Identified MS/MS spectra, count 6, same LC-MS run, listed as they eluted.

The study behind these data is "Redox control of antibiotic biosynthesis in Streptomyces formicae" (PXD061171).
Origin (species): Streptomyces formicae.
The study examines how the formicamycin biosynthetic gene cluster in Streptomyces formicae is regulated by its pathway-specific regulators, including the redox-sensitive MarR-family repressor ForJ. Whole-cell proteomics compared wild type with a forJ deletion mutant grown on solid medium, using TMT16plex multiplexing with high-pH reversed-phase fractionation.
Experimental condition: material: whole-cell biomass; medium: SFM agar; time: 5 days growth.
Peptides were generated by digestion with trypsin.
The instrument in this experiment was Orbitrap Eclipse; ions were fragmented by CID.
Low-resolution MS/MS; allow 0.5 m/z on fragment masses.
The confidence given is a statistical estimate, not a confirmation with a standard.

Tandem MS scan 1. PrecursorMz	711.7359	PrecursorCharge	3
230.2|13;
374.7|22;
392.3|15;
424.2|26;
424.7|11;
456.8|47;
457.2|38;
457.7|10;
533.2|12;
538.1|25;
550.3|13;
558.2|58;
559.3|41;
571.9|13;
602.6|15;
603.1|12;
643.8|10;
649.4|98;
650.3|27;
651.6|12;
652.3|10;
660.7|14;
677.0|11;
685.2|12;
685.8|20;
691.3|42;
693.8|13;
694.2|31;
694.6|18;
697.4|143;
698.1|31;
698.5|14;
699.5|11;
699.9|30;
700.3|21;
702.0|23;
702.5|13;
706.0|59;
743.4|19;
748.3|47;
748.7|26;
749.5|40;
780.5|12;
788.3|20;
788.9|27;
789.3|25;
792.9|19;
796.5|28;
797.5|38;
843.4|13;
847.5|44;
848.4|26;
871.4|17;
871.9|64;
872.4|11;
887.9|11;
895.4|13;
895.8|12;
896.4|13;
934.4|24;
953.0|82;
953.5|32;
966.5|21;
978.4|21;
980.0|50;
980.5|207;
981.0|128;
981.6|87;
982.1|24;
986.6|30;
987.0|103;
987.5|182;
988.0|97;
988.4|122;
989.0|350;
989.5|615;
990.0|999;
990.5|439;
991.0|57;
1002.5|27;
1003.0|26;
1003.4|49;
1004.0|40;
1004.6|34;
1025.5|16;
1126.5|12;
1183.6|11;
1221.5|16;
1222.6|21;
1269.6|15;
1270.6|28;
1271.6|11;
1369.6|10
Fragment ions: 558.2 y5; 649.4 b4; 748.3 b5; 847.5 b6; 934.4 b7; 788.3 b13^2; 980.5 b17^2; 697.4 y6-NH3; 796.5 y7-NH3; 650.3 b4 iso1; 848.4 b6 iso1
ID: [TMTpro]-SGTVVVSGTEVVRPTGQR [high, 90%]
Precursor error: -0.7 ppm | Intensity explained: 13%

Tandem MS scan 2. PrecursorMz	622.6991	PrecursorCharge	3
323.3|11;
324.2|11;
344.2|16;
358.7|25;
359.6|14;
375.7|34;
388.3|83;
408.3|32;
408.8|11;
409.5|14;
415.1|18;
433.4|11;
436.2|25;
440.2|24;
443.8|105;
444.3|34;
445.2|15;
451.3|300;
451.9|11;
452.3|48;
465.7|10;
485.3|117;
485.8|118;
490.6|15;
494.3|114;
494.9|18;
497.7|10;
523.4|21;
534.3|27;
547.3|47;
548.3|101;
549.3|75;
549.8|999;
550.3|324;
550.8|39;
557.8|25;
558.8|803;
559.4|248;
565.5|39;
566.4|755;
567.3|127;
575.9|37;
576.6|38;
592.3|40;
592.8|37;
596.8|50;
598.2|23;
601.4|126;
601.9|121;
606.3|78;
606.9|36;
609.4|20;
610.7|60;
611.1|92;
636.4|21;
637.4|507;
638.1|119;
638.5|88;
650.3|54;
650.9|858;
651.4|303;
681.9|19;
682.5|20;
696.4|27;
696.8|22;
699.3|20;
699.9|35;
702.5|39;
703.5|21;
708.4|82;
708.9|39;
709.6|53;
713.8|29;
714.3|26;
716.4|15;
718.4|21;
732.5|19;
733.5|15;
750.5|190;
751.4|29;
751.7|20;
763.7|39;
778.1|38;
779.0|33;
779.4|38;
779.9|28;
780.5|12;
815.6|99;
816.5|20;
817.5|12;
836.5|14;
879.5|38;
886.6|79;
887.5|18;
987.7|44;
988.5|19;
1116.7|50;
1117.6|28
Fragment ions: 451.3 y1; 566.4 y2; 637.4 y3; 750.5 y4; 879.5 y5; 534.3 b2; 702.5 b4; 815.6 b5; 886.6 b6; 443.8 b6^2; 987.7 b7; 494.3 b7^2; 1116.7 b8; 558.8 b8^2; 650.9 b10^2; 548.3 y2-H2O; 485.3 b7-H2O^2; 549.8 b8-H2O^2; 708.4 b11^2 or y11-H2O^2; 567.3 y2 iso1; 703.5 b4 iso1; 751.4 y4 iso1; 816.5 b5 iso1; 887.5 b6 iso1; 988.5 b7 iso1; 1117.6 b8 iso1
ID: [TMTpro]-QTPAIATEIADK[TMTpro] [very high, 99%]
Precursor error: -0.0 ppm | Intensity explained: 62%

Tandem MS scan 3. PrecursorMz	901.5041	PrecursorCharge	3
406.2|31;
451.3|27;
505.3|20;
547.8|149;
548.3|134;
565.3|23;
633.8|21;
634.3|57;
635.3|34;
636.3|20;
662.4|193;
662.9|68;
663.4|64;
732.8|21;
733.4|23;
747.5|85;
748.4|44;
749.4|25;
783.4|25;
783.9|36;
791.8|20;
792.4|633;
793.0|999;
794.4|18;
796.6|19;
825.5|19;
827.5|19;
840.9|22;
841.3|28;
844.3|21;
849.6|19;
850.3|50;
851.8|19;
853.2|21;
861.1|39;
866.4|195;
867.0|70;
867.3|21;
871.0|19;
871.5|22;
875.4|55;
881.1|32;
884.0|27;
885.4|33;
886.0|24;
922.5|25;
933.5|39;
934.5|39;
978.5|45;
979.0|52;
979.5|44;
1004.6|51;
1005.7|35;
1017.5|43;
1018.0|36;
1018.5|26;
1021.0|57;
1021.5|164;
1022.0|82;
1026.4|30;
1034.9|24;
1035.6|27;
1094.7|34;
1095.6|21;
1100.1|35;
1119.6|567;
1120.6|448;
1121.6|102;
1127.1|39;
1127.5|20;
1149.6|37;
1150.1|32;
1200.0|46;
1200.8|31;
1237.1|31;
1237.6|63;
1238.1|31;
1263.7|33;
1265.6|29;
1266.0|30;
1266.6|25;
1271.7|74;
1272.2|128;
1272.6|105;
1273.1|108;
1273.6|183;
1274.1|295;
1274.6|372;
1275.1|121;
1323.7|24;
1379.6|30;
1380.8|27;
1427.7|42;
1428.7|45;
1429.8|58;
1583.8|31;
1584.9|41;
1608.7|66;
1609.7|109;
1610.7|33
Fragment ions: 451.3 y1; 565.3 y2; 662.4 y3; 1094.7 y4; 547.8 y4^2; 1323.7 y7; 1583.8 y9; 792.4 y9^2; 978.5 y12^2; 406.2 b1; 505.3 b2; 634.3 b3; 933.5 b5; 1004.6 b6; 1119.6 b7; 1379.6 b9; 1608.7 b12; 1021.5 b13^2; 747.5 b4 or b11^2; 1005.7 b6 iso1; 1095.6 y4 iso1; 1120.6 b7 iso1; 1380.8 b9 iso1
ID: [TMTpro]-TVEIWADPYGGDK[TMTpro]PNK[TMTpro] [very high, 99%]
Precursor error: +0.3 ppm | Intensity explained: 35%

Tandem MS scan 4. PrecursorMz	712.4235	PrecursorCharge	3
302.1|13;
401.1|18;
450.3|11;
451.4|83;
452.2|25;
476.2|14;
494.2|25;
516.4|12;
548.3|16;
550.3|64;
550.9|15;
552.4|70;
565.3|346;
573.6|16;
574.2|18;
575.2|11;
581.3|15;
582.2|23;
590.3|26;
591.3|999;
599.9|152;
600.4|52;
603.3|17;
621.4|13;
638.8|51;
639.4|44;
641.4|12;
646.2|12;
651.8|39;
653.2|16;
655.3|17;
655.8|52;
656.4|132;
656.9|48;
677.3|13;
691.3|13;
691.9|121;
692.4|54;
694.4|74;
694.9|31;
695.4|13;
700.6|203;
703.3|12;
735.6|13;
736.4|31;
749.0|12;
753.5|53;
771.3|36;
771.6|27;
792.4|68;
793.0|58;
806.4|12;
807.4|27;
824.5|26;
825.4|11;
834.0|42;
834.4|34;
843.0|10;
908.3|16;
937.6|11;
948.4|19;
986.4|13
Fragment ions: 451.4 y1; 552.4 y2; 639.4 y3; 753.5 y4; 824.5 y5; 550.3 b8^2; 599.9 b9^2; 656.4 b10^2; 691.9 b11^2; 736.4 y4-NH3; 591.3 b9-H2O^2; 452.2 y1 iso1; 825.4 y5 iso1
ID: [TMTpro]-AADPDLVIVLANSTK[TMTpro] [high, 90%]
Precursor error: -0.4 ppm | Intensity explained: 51%

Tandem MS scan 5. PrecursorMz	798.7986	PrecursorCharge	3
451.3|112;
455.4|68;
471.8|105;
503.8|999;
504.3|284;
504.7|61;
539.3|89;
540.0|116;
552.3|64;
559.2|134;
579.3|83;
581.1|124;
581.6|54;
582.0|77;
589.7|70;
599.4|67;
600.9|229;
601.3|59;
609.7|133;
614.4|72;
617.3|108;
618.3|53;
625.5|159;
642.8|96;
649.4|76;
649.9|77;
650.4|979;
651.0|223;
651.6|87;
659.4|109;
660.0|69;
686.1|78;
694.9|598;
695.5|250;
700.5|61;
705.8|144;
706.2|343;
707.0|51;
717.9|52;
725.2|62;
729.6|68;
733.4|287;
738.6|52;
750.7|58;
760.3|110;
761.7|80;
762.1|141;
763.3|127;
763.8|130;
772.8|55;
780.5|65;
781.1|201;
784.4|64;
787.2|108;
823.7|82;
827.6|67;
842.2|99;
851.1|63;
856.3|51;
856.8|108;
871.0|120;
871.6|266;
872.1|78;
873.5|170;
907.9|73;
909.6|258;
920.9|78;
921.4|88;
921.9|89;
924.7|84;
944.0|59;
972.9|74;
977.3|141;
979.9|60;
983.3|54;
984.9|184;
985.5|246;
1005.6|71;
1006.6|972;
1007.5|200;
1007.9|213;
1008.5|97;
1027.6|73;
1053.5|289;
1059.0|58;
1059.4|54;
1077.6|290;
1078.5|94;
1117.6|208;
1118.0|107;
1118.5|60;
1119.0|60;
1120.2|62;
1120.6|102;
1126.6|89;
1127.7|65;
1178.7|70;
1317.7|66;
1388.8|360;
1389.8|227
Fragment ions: 451.3 y1; 552.3 y2; 909.6 y5; 455.4 y5^2; 1006.6 y6; 503.8 y6^2; 1077.6 y7; 1117.6 b8; 1317.7 b10; 659.4 b10^2; 1388.8 b11; 694.9 b11^2; 600.9 b9-H2O^2; 650.4 b10-H2O^2; 1007.5 y6 iso1; 1078.5 y7 iso1; 1389.8 b11 iso1
ID: [TMTpro]-ISGLDDVLTVAPPM[Oxidation]LTK[TMTpro] [high, 90%]
Precursor error: +0.1 ppm | Intensity explained: 40%

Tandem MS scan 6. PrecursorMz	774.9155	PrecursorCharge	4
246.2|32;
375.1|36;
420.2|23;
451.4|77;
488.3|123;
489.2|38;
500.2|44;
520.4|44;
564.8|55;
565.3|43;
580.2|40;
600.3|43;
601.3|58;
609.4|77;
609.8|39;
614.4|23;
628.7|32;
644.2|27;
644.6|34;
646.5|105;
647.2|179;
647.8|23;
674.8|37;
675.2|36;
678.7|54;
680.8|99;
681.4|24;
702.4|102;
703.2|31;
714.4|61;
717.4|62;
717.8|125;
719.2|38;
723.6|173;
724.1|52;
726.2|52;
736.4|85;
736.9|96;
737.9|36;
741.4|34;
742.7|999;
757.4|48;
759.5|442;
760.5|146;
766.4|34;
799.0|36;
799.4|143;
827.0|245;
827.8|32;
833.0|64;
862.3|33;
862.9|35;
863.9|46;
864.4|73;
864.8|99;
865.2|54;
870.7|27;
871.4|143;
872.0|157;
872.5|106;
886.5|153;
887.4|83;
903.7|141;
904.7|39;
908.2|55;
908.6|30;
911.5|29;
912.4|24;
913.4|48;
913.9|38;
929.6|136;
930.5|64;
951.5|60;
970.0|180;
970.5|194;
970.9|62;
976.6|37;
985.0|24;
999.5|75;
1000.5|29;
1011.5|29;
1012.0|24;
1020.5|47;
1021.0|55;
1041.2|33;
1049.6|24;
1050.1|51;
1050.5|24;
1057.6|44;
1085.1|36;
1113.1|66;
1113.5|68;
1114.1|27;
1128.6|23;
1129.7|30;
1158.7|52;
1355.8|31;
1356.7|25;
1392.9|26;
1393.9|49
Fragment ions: 246.2 y2; 375.1 y3; 488.3 y4; 601.3 y5; 702.4 y6; 759.5 y7; 872.5 y8; 929.6 y9; 1057.6 y10; 1158.7 y11; 872.0 y16^2; 985.0 y18^2; 1049.6 y19^2; 714.4 b3; 886.5 b5; 999.5 b6; 1128.6 b7; 1355.8 b9; 863.9 b12^2; 913.4 b13^2; 970.5 b14^2; 647.2 b14^3; 1020.5 b15^2; 680.8 b15^3; 723.6 b16^3; 1113.1 b17^2; 742.7 b17^3; 799.4 b19^3; 741.4 y7-H2O; 489.2 y4 iso1; 703.2 y6 iso1; 760.5 y7 iso1; 887.4 b5 iso1; 930.5 y9 iso1; 1000.5 b6 iso1; 1356.7 b9 iso1
ID: [TMTpro]-FFDGDIEQVPHHVITQGIGTILEAR [very high, 99%]
Precursor error: -1.2 ppm | Intensity explained: 54%